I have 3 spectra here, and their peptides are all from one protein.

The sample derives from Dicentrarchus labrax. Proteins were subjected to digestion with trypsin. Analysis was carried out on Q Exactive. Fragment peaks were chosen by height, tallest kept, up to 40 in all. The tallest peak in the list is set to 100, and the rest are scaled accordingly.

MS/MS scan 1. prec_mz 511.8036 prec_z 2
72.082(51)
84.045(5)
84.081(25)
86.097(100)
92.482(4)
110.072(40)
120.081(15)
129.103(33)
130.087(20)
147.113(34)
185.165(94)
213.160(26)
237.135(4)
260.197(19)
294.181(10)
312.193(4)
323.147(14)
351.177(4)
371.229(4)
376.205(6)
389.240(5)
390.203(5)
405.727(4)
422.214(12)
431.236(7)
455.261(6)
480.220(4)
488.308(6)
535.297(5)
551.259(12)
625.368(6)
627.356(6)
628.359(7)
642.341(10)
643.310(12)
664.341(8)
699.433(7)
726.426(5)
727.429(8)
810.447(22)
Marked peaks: y1 = 147.113 | y2 = 260.197 | y3 = 389.240 | y4 = 488.308 | y5 = 625.368 | y7 = 810.447 | y7++ = 405.727 | y8++ = 455.261 | b2 = 213.160 | b5 = 535.297 | y1-H2O = 129.103 | y1-NH3 = 130.087 | y3-H2O = 371.229 | a2 = 185.165 | int. HV = 237.135 | int. ANH = 323.147 | int. NHV = 351.177 | int. VANH = 422.214 | int. NHVE = 480.220 | imm(V) = 72.082 | imm(E-H2O) = 84.045 | imm(K-NH3) = 84.081 | imm(L/I) = 86.097 | imm(H) = 110.072
Match: LVANHVELK (secure)

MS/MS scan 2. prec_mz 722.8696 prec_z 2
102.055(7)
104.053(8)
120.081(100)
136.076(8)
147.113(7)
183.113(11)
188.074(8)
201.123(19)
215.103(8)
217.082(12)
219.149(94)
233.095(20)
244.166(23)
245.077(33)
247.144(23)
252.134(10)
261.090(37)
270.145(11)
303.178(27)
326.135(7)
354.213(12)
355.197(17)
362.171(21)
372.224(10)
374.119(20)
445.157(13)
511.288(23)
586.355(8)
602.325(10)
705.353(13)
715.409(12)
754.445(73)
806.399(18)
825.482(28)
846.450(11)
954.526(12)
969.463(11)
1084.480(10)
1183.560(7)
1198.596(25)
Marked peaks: y1 = 147.113 | y2 = 244.166 | y3 = 372.224 | y5 = 586.355 | y7 = 754.445 | y8 = 825.482 | y9 = 954.526 | y11 = 1198.596 | b2 = 247.144 | b3 = 362.171 | y3-H2O = 354.213 | y3-NH3 = 355.197 | b11-H2O = 1183.560 | a2 = 219.149 | int. VD = 215.103 | int. DE-CO = 217.082 | int. DE = 245.077 | int. PAT-H2O = 252.134 | int. PAT = 270.145 | int. DEE = 374.119 | int. DEEA = 445.157 | int. PATIQ = 511.288 | imm(E) = 102.055 | imm(F) = 120.081
Match: FVDEEAPATIQPK (secure)

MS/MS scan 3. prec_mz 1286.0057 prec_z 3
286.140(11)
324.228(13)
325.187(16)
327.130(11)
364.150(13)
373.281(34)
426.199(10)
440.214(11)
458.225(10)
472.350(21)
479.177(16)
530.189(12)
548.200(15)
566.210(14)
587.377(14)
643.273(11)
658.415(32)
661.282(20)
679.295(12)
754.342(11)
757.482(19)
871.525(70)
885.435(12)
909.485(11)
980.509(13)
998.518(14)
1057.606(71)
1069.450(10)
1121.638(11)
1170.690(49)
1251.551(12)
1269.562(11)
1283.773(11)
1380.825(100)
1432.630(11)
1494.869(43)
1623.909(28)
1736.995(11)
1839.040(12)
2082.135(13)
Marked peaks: y3 = 373.281 | y4 = 472.350 | y5 = 587.377 | y6 = 658.415 | y7 = 757.482 | y8 = 871.525 | y9 = 1057.606 | y10 = 1170.690 | y11 = 1283.773 | y12 = 1380.825 | y13 = 1494.869 | y14 = 1623.909 | y15 = 1736.995 | b3 = 364.150 | b4 = 479.177 | b5 = 566.210 | b6 = 679.295 | b5-H2O = 548.200 | b6-H2O = 661.282 | b10-H2O = 1069.450 | b12-H2O = 1269.562 | b13-H2O = 1432.630 | int. VAD = 286.140 | int. PIL = 324.228 | int. NPI = 325.187 | int. TLEN = 458.225
Match: SEFDSISGTYSLYLIVGDATLENPILWNVADVILK (secure)

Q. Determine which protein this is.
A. Dolichyl-diphosphooligosaccharide--protein glycosyltransferase subunit 2 (rpn2, A0A8C4FDG4).

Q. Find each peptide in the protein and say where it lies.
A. LVANHVELK (365-373), SEFDSISGTYSLYLIVGDATLENPILWNVADVILK (477-511), FVDEEAPATIQPK (512-524).

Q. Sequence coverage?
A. Coverage: 57 of 677 residues, 8%.